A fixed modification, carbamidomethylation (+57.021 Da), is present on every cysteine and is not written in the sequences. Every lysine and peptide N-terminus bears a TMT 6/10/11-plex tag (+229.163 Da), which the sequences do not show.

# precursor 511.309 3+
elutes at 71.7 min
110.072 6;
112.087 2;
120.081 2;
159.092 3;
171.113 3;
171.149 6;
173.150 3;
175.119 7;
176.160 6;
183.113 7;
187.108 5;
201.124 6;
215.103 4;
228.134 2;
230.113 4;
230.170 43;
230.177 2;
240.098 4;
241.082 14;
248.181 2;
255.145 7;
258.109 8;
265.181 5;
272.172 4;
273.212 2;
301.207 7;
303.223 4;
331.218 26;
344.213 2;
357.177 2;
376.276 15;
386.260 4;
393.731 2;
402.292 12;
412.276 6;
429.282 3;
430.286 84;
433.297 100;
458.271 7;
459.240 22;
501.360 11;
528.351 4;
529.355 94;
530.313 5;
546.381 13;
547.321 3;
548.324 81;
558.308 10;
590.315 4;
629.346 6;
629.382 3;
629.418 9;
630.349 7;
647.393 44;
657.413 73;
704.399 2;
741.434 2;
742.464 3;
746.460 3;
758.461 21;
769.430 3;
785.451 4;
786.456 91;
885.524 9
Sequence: TVVQEVVDGK
Est. probability: 99%
Alternatives: none
PTMs: only the fixed ones; Formula: C62[13C]8H120N14[15N]2O21; Backbone bonds with an ion: 9 of 9; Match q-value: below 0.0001; From protein: Keratin, type I cytoskeletal 20 (KRT20, P35900); Neutral mass: 1530.905 Da; Order taken from the database: none
Labelled peaks: 187.108 internal-VD-CO | 215.103 internal-VD | 228.134 internal-VQ | 230.113 internal-QE-CO | 230.170 whole tag | 240.098 internal-QE-H2O | 258.109 internal-QE | 303.223 a1 | 331.218 b1 | 357.177 internal-VQE | 376.276 y1 | 402.292 a2 | 412.276 b2-H2O | 430.286 b2 | 433.297 y2 | 501.360 a3 | 529.355 b3 | 530.313 y3-H2O | 548.324 y3 | 629.382 y4-H2O | 629.418 a4 | 647.393 y4 | 657.413 b4 | 746.460 y5 | 758.461 a5 | 769.430 b5-NH3 | 786.456 b5 | 885.524 b6

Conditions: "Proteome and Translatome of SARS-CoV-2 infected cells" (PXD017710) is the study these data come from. Source organism: Homo sapiens. Experimental condition: run type: fraction series; material: cells; fraction: 4. Peptides were generated by digestion with trypsin. The mass spectrometer used was Q Exactive HF, with HCD as the fragmentation method.